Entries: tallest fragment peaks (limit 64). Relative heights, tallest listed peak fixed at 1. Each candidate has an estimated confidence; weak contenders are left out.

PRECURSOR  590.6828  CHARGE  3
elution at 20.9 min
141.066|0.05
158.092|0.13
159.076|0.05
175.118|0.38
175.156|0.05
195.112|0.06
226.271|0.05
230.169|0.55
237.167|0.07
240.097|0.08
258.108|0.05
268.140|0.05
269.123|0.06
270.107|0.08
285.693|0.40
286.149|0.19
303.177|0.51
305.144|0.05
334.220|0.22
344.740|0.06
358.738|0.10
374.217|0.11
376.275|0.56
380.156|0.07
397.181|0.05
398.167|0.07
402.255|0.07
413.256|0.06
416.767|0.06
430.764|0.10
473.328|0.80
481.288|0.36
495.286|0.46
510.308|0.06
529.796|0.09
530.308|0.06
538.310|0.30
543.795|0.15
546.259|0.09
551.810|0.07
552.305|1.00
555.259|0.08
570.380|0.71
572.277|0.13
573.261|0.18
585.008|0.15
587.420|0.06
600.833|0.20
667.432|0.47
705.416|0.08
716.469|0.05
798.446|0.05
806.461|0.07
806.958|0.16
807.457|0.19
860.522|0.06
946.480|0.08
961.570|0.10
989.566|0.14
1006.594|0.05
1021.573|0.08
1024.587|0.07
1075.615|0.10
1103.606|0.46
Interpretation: [TMT6plex]-K[TMT6plex]ESGENPPPK[TMT6plex], 0.99
Mods: a TMT 6/10/11-plex tag on the N-terminus, a TMT 6/10/11-plex tag on K1 and a TMT 6/10/11-plex tag on K10 | Molecular formula: C70[13C]12H135N16[15N]3O23 | Error: -1.5 ppm | Cleavages seen: 8 of 9 | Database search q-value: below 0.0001 | Protein: Chromosome-associated kinesin KIF4A (KIF4A, O95239) | Protein positions: 785-794 | Taxon: Homo sapiens | Observed mass: 1769.027 Da
Ions assigned:
141.066|0.05 (unassigned)
158.092|0.13 (unassigned)
159.076|0.05 (unassigned)
175.118|0.38 (unassigned)
175.156|0.05 (unassigned)
195.112|0.06 (PP internal)
226.271|0.05 (unassigned)
230.169|0.55 (cleaved tag)
237.167|0.07 (y2++)
240.097|0.08 (unassigned)
258.108|0.05 (unassigned)
268.140|0.05 (unassigned)
269.123|0.06 (unassigned)
270.107|0.08 (unassigned)
285.693|0.40 (y3++)
286.149|0.19 (unassigned)
303.177|0.51 (unassigned)
305.144|0.05 (unassigned)
334.220|0.22 (y4++)
344.740|0.06 (unassigned)
358.738|0.10 (b2++)
374.217|0.11 (unassigned)
376.275|0.56 (y1)
380.156|0.07 (unassigned)
397.181|0.05 (unassigned)
398.167|0.07 (GENP internal)
402.255|0.07 (b3++)
413.256|0.06 (unassigned)
416.767|0.06 (unassigned)
430.764|0.10 (b4++)
473.328|0.80 (y2)
481.288|0.36 (unassigned)
495.286|0.46 (b5++)
510.308|0.06 (unassigned)
529.796|0.09 (unassigned)
530.308|0.06 (unassigned)
538.310|0.30 (unassigned)
543.795|0.15 (b6-NH3++)
546.259|0.09 (unassigned)
551.810|0.07 (unassigned)
552.305|1.00 (b6++)
555.259|0.08 (unassigned)
570.380|0.71 (y3)
572.277|0.13 (unassigned)
573.261|0.18 (unassigned)
585.008|0.15 (precursor-NH3+++)
587.420|0.06 (unassigned)
600.833|0.20 (b7++)
667.432|0.47 (y4)
705.416|0.08 (unassigned)
716.469|0.05 (b2)
798.446|0.05 (unassigned)
806.461|0.07 (unassigned)
806.958|0.16 (unassigned)
807.457|0.19 (unassigned)
860.522|0.06 (b4)
946.480|0.08 (unassigned)
961.570|0.10 (a5)
989.566|0.14 (b5)
1006.594|0.05 (unassigned)
1021.573|0.08 (unassigned)
1024.587|0.07 (unassigned)
1075.615|0.10 (a6)
1103.606|0.46 (b6)

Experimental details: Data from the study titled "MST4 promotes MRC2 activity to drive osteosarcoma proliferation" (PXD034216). Derived from Homo sapiens. Conditions of this sample: strain: SaOS-2; material: osteosarcoma cells; tmt mix: MST4 overexpression and empty vector control, three replicates each. The enzyme used for digestion was trypsin. Run on Orbitrap Fusion, fragmented with HCD.